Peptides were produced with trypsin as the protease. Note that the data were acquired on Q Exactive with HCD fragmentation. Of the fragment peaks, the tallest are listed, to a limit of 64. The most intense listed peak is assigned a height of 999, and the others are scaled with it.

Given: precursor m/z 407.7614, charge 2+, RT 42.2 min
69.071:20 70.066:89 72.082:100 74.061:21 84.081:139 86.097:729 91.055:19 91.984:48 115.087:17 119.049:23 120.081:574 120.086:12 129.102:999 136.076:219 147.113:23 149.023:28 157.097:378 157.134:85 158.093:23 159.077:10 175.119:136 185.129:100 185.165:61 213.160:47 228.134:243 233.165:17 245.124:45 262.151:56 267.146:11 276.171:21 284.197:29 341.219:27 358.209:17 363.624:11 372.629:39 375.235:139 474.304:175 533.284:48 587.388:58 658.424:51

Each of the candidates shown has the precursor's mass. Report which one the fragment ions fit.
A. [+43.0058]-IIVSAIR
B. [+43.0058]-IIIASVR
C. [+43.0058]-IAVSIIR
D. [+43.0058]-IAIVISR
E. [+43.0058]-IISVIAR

D, which is [+43.0058]-IAIVISR. Matching b and y ions: 3 for A, 3 for B, 5 for C, 9 for D and 3 for E.

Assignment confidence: very likely
What each peak is: 72.082 [V immonium], 86.097 [L/I immonium], 129.102 [a1], 157.097 [b1], 157.134 [int(AI-CO)], 158.093 [y1-NH3], 175.119 [y1], 185.129 [int(AI)], 185.165 [int(IV-CO)], 213.160 [int(IV)], 228.134 [b2], 245.124 [y2-NH3], 262.151 [y2], 284.197 [int(AIV)], 341.219 [b3], 358.209 [y3-NH3], 375.235 [y3], 474.304 [y4], 587.388 [y5], 658.424 [y6]